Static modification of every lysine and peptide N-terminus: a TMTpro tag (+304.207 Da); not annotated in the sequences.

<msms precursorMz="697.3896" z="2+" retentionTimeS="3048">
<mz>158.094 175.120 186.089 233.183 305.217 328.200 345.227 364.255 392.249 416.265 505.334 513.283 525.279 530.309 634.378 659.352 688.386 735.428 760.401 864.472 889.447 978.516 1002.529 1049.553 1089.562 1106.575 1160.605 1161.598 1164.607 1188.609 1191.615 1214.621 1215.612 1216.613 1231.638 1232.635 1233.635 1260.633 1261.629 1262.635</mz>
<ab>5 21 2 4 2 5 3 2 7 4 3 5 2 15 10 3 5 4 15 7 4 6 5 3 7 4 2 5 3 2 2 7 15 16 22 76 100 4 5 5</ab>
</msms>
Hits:
1) SLETENAGLR	99%
Mods: only the fixed ones
Chemical formula: C52[13C]7H101N15[15N]2O21
Theoretical neutral mass: 1392.7533 Da
Bond coverage: 9 of 9
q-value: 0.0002
Order not fixed by the main ion series: none
Fragment matches:
| m/z | ion |
|---|---|
| 175.120 | y1 |
| 345.227 | y3 |
| 416.265 | y4 |
| 530.309 | y5 |
| 659.352 | y6 |
| 760.401 | y7 |
| 889.447 | y8 |
| 1002.529 | y9 |
| 392.249 | b1 |
| 505.334 | b2 |
| 634.378 | b3 |
| 735.428 | b4 |
| 864.472 | b5 |
| 978.516 | b6 |
| 1049.553 | b7 |
| 1106.575 | b8 |
| 158.094 | y1-NH3 |
| 328.200 | y3-NH3 |
| 513.283 | y5-NH3 |
| 364.255 | a1 |
| 688.386 | prec-H2O(2+) |
| 305.217 | tag ion |

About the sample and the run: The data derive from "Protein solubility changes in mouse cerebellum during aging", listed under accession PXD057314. Organism(s): Mus musculus. Experimental condition: run type: fraction series; material: cerebellum; fraction: 42. Digestion protease: trypsin. Precursors were fragmented using HCD; instrument: Orbitrap Exploris 480.